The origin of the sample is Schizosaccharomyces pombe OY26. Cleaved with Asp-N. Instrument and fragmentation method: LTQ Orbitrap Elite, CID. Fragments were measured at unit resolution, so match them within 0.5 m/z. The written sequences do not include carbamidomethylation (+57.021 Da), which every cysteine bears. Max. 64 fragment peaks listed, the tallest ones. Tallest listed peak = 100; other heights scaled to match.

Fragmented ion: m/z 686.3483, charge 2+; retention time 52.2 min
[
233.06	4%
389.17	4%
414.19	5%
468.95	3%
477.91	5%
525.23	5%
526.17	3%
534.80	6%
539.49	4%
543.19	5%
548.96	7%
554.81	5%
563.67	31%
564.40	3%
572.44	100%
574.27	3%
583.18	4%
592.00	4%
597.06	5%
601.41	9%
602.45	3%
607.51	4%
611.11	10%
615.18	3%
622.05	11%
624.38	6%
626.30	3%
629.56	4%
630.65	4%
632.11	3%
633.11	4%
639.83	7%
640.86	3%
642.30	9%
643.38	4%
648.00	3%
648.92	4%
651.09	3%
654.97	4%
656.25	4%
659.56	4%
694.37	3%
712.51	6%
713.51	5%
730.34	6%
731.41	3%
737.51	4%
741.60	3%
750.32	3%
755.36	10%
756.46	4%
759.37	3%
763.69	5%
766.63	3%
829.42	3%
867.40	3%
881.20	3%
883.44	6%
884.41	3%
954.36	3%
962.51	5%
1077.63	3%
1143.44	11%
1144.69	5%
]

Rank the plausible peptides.
EVPYKIVEHSNG
Probability: 0.99

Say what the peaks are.
* 414.19 = y4+
* 525.23 = y5-H2O+
* 543.19 = y5+
* 563.67 = y10-H2O++
* 572.44 = y10++
* 622.05 = y11++
* 642.30 = y6+
* 643.38 = y6+ isotope
* 730.34 = b6+
* 731.41 = b6+ isotope
* 755.36 = y7+
* 756.46 = y7+ isotope
* 829.42 = b7+
* 883.44 = y8+
* 884.41 = y8+ isotope
* 1077.63 = b9-H2O+
* 1143.44 = y10+